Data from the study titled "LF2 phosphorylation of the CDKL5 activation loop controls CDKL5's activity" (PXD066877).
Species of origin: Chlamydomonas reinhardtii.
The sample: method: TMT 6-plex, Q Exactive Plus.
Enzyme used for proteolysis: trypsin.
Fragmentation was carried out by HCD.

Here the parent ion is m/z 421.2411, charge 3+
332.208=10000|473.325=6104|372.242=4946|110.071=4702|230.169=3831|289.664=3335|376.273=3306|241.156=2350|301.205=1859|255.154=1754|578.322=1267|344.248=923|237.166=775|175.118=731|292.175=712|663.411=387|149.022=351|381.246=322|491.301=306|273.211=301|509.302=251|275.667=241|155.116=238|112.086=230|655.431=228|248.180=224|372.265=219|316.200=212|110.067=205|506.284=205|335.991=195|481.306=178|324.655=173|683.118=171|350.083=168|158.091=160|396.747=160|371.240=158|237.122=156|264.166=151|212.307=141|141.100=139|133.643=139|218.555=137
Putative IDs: {"(+229.16)-AAHS(+79.97)LPK(+229.16)": "99%"}
Elemental formula: C48[13C]8H95N12[15N]2O16P | Calculated mass: 1260.6997 Da | Error: +1.4 ppm | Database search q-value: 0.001 | Organism: Chlamydomonas reinhardtii | Neutral mass: 1260.701 Da | Residues the ladder does not order: S4-L5
Annotated peaks:
y2: 473.325
b2: 372.242
H immonium: 110.071
tag ion: 230.169
b4-H3PO4 2+: 289.664
y1: 376.273
b1: 301.205
b3 2+: 255.154
b4-H3PO4: 578.322
a2: 344.248
y2 2+: 237.166
a1: 273.211
b3: 509.302
y4-H3PO4: 655.431
a3: 481.306
y5-H3PO4 2+: 396.747